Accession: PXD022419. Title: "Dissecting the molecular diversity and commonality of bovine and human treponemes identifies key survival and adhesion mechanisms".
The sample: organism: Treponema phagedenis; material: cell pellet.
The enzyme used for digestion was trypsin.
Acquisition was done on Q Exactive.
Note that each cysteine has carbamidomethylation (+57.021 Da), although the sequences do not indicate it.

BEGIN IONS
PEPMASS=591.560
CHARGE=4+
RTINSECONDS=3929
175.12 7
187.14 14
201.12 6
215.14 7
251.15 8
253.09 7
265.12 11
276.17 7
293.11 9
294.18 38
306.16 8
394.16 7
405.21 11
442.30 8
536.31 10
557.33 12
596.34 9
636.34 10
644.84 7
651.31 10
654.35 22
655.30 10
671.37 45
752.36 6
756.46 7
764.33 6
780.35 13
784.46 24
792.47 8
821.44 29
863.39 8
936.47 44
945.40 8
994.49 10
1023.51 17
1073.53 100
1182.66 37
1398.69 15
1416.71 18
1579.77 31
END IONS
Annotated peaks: 294.18 (y2) | 536.31 (y4) | 821.44 (y7) | 936.47 (y8) | 1073.53 (y9) | 1416.71 (y12) | 1579.77 (y13) | 442.30 (b4) | 557.33 (b5) | 671.37 (b6) | 784.46 (b7) | 276.17 (y2-H2O) | 405.21 (y3-H2O) | 1398.69 (y12-H2O) | 654.35 (b6-NH3) | 756.46 (a7) | 187.14 (int TL-CO) | 201.12 (int VT) | 215.14 (int TL) | 251.15 (int IH) | 253.09 (int HD) | 265.12 (int YE-CO) | 293.11 (int YE) | 394.16 (int YET)
Best hit: KVTLDNLYETIHDGEVLEFK, probability 99%
Modified residues: none
Molecular formula: C107H167N25O35
Matched intensity: 74%
Backbone bonds with an ion: 10 of 19
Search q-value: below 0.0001
Precursor neutral mass: 2362.211 Da
Order not fixed by the main ion series: K1-L4, E9-I11, G14-V16, L17-E18, F19-K20